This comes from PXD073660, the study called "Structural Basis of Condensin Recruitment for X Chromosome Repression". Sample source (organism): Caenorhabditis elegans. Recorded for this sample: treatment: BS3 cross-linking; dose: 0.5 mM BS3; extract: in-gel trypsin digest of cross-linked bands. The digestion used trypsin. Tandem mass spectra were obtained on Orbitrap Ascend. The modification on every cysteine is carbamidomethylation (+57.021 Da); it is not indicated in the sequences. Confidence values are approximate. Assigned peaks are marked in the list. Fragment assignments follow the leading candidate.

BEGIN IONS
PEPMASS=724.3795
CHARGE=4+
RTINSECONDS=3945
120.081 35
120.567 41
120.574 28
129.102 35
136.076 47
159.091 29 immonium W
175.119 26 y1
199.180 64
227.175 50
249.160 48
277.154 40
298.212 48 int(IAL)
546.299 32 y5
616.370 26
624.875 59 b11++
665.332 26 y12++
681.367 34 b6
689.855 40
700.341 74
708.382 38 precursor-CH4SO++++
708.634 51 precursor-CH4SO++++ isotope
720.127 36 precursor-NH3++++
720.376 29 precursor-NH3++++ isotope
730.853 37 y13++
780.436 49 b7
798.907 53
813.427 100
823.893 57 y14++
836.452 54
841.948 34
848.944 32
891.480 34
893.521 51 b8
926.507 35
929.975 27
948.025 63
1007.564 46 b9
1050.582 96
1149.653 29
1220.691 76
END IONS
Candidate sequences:
- RPIEANVINKLWMIALDM(+15.99)SHGINSR: 90%
Error: -5.7 ppm; Cleavages seen: 9 of 24; Protein's organism: Caenorhabditis elegans; Measured neutral mass: 2893.489 Da